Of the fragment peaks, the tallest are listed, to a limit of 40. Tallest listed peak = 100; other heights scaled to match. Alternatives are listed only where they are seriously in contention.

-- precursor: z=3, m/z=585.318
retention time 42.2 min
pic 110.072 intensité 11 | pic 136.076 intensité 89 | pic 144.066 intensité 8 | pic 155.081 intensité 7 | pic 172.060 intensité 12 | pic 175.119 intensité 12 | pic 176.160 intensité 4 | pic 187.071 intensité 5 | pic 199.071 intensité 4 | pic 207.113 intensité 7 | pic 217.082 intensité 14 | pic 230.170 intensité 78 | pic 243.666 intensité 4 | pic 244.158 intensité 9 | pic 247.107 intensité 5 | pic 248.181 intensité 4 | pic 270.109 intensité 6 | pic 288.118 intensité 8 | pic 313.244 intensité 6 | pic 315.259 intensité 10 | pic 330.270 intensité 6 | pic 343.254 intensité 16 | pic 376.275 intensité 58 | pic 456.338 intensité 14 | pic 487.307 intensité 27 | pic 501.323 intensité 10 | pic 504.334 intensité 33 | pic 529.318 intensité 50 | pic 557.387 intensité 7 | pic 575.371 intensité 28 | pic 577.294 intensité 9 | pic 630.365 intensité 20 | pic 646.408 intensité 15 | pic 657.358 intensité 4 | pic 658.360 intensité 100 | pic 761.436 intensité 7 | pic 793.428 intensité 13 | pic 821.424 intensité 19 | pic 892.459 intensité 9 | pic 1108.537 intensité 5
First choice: [+229.1629]-AK[+100.0160]EYATDAAQK[+229.1629]
Conf.: 0.90
Elemental formula: C71[13C]8H126N16[15N]2O26; Calculated mass: 1752.9300 Da; Bond coverage: 9 of 10; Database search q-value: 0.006; Taxon: Pisum sativum; Observed mass: 1752.932 Da
Peak identities: y1 376.275, y2 504.334, y3 575.371, y4 646.408, y5 761.436, b2 529.318, b3 658.360, b4 821.424, b5 892.459, b7 1108.537, y2-NH3 487.307, y2-NH3(2+) 244.158, a2 501.323, a3 630.365, a4 793.428, int. DA 187.071, int. TD-H2O 199.071, int. TD 217.082, int. ATD-H2O 270.109, int. ATD 288.118, imm(Y) 136.076, cleaved tag 230.170

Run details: Organism of origin: Lathyrus oleraceus subsp. oleraceus. Experimental condition: material: seed protein isolate. Proteolysis: trypsin. Fragmentation by HCD; spectra measured on Q Exactive.